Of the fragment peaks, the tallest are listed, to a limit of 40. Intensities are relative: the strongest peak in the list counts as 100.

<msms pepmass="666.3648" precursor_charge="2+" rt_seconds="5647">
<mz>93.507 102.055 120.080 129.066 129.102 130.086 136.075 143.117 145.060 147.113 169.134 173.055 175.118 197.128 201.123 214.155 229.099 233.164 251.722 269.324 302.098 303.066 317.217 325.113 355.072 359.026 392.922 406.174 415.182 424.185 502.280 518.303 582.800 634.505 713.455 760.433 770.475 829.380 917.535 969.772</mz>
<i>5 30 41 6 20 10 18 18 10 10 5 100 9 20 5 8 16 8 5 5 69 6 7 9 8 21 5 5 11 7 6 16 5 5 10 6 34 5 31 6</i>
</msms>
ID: [+43.0058]-EEIFGPVVTVAK (prob. 0.90)
Molecular formula: C61H98N14O19 | Share of listed intensity explained: 66% | Bonds covered: 7 of 11 | Taxon: Saccharomyces cerevisiae | Measured neutral mass: 1330.715 Da | Residues whose order the peaks leave open: P6-T9, V10-A11
What each peak is:
imm E: 102.055
imm F: 120.080
y1-H2O: 129.102
y1-NH3: 130.086
a1: 145.060
y1: 147.113
internal-PV-CO: 169.134
b1: 173.055
internal-PV: 197.128
y2-NH3: 201.123
b2: 302.098
y3: 317.217
b3: 415.182
y7: 713.455
y8: 770.475
y9: 917.535

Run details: The sample was obtained from Saccharomyces cerevisiae. Enzyme used for proteolysis: trypsin. Instrument and fragmentation method: Q Exactive, HCD.